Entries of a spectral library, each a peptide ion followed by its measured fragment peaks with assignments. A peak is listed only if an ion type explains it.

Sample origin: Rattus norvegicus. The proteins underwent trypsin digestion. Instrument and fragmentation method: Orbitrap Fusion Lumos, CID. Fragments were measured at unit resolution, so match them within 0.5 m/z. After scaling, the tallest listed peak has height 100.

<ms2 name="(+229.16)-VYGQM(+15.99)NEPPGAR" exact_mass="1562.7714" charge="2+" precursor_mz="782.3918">
<mass>492.32 497.26 773.52 1067.52 1235.55</mass>
<intensity>9.1 99.0 32.9 100.0 26.7</intensity>
<annotation>"b2" "y5" "precursor-H2O++" "b7" "y11"</annotation>
</ms2>
Confidence: very high

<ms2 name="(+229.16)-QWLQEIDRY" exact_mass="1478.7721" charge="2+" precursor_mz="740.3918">
<mass>338.23 358.23 544.33 566.36 629.48 657.37 695.36 731.58 785.56 823.33 914.52 1027.70 1122.53 1142.61</mass>
<intensity>60.5 24.3 21.5 25.9 22.8 44.9 25.0 79.3 43.2 35.7 48.1 32.9 57.8 100.0</intensity>
<annotation>"y2" "b1" "b2" "y4" "a3" "b3" "y5" "precursor-H2O++" "b4" "y6" "b5" "b6" "y8" "b7"</annotation>
</ms2>
Confidence: very high

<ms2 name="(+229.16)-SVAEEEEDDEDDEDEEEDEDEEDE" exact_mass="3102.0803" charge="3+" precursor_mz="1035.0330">
<mass>616.23 636.38 747.30 765.40 861.27 874.50 880.37 991.17 1003.40 1009.16 1112.34 1138.37 1233.40 1267.37 1362.74 1382.39 1477.60 1592.82 1721.48</mass>
<intensity>78.1 55.8 30.2 47.9 42.7 65.4 78.4 28.6 86.4 46.9 37.7 100.0 92.2 41.0 32.6 36.9 44.6 41.8 62.8</intensity>
<annotation>"b4" "y5" "y6-H2O or y12-H2O++" "y6" "b13++" "b6" "y7" "y8-H2O" "b7" "y8" "b17++" "y9" "b9" "y10" "b10" "y11" "b11" "b12" "b13"</annotation>
</ms2>
Confidence: very high

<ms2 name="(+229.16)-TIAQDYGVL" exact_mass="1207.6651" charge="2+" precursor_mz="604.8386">
<mass>595.89 643.39 758.39 921.45 978.54 1077.57</mass>
<intensity>67.4 6.2 10.5 26.4 100.0 7.4</intensity>
<annotation>"precursor-H2O++" "b4" "b5" "b6" "b7" "b8"</annotation>
</ms2>
Confidence: very high

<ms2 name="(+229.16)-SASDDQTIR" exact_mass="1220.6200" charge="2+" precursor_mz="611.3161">
<mass>289.22 317.23 388.16 447.29 475.15 499.18 517.28 518.14 572.21 590.29 591.38 602.41 632.27 633.22 687.34 705.29 706.16 747.38 833.38 905.38 916.33 934.38 1029.50 1047.50</mass>
<intensity>2.3 4.4 4.2 2.5 7.0 10.1 100.0 3.2 3.9 91.8 2.4 70.9 54.0 7.3 2.7 97.6 5.1 2.6 9.5 8.2 8.7 18.3 8.0 13.6</intensity>
<annotation>"a1" "b1" "b2" "a3" "b3" "y4-H2O" "y4" "y4 13C" "b4-H2O" "b4" "b4 13C" "precursor-H2O++" "y5" "y5 13C" "b5-H2O" "b5" "b5 13C" "y6" "b6" "y8" "b7-H2O" "b7" "b8-H2O" "b8"</annotation>
</ms2>
Confidence: very high